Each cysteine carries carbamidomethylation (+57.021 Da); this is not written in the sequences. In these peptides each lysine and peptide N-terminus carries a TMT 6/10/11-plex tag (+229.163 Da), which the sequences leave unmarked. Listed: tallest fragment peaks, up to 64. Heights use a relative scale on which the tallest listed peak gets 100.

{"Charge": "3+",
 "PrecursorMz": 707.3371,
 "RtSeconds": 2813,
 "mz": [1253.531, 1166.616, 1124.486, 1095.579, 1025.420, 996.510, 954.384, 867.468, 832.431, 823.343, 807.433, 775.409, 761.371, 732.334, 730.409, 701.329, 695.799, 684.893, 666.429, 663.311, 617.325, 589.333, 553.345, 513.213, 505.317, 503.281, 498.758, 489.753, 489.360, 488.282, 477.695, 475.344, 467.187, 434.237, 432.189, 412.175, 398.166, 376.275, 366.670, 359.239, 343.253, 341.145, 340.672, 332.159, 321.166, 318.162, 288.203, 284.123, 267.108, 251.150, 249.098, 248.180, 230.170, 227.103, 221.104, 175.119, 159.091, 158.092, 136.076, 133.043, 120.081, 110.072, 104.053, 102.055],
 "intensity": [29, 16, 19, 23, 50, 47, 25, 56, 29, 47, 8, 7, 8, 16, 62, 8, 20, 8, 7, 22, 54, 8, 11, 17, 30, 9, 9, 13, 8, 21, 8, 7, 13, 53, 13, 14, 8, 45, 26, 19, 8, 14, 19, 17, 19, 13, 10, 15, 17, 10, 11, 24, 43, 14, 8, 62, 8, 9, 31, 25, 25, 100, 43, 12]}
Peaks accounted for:
imm E 102.06
imm M 104.05
imm H 110.07
imm C(cam) 133.04
y1-17 158.09
imm W 159.09
y1 175.12
cleaved tag 230.17
internal EH-18 249.10
internal HL 251.15
internal EH 267.11
y2 288.20
y3 359.24
y7^2+ 434.24
y4 488.28
y8-18^2+ 489.75
y8^2+ 498.76
b2 503.28
y5 617.33
b3 663.31
b9^2+ 695.80
prec-18^3+ 701.33
y6 730.41
b4 823.34
y7 867.47
b5 954.38
y8 996.51
b6 1025.42
y9 1095.58
b7 1124.49
y10 1166.62
b8 1253.53
Proposed peptide: SWCCMAVEHLEEAIR
Confidence: confident
Elemental formula: C87[13C]4H143N24[15N]O27S3
Error: +2.0 ppm
Intensity explained: 66%
Bonds covered: 13 of 14
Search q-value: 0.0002
Measured neutral mass: 2118.989 Da
Order taken from the database: S1-W2

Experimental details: Species of origin: Oceanidesulfovibrio marinus. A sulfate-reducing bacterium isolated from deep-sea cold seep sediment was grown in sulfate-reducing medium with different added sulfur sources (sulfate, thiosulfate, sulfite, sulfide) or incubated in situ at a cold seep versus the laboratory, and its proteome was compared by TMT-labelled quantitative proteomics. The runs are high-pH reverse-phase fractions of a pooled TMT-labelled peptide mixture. The sample: run type: fraction series; strain: CS1; material: cells. Enzymatic digestion was performed using trypsin. Spectra were acquired by HCD fragmentation; the instrument was Q Exactive Plus.